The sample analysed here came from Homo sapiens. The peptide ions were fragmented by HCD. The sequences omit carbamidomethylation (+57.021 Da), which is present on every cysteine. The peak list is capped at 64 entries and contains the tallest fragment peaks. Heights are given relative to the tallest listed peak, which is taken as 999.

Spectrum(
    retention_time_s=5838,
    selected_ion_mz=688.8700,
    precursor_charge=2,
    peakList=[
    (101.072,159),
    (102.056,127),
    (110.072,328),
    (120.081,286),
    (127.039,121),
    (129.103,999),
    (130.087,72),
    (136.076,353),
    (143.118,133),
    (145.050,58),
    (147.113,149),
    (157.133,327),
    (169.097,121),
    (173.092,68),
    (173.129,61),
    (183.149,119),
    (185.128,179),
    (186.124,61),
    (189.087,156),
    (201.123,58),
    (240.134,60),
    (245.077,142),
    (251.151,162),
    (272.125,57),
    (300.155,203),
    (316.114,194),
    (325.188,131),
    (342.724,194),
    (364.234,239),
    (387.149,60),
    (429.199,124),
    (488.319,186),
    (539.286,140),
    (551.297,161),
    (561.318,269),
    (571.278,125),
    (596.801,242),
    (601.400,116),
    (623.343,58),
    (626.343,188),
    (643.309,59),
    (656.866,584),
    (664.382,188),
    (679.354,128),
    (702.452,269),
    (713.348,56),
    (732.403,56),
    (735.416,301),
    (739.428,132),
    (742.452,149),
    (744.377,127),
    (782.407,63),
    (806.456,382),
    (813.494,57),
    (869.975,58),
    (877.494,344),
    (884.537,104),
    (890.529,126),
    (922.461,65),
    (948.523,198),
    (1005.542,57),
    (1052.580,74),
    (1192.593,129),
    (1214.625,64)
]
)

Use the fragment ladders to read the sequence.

The precursor appears at m/z 688.8700 with charge 2+; its neutral mass is 1375.725 Da.

y ladder, read from the C-terminal end, beginning with water plus a proton (19.018):
y1 147.113: +128.095 = K
y 551.297: +404.184 = an open gap
y 664.382: +113.085 = L/I
y 735.416: +71.034 = A
y 806.456: +71.040 = A
y 877.494: +71.038 = A
y 948.523: +71.029 = A
y 1192.593: +244.070 = maybe D + E, or M(+15.99) + P; order not shown
The gap from the last y ion to the whole peptide (MH+) is 184.14, which corresponds to maybe A + L/I; order not shown

Stepping through the b ions from the N-terminus, beginning from a proton (1.007):
b2 185.128: +184.121 = maybe A + L/I; order not shown
b3 300.155: +115.027 = D
b4 429.199: +129.044 = E
b6 571.278: +142.079 = a mass that would fit A + A
b8 713.348: +142.070 = a mass that would fit A + A

From these steps alone: [gap 184.121]DEAAAAL[gap 404.184]K. Each L may be isoleucine.

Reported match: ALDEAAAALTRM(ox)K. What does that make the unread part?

184.121 = AL (calculated 184.121)
404.184 = TRM(ox) (calculated 404.184)
The whole peptide comes to 1375.713 Da, against 1375.725 measured.

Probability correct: 0.90
Assignments: 102.056 -> immonium E, 129.103 -> y1-H2O, 130.087 -> y1-NH3, 147.113 -> y1, 157.133 -> a2, 185.128 -> b2, 272.125 -> internal EAA, 300.155 -> b3, 316.114 -> internal DEA, 387.149 -> internal DEAA, 429.199 -> b4, 539.286 -> y10(2+), 551.297 -> y4, 571.278 -> b6, 596.801 -> y11(2+), 656.866 -> prec-CH4SO(2+), 664.382 -> y5, 713.348 -> b8, 735.416 -> y6, 742.452 -> y7-CH4SO, 806.456 -> y7, 813.494 -> y8-CH4SO, 877.494 -> y8, 884.537 -> y9-CH4SO, 948.523 -> y9, 1192.593 -> y11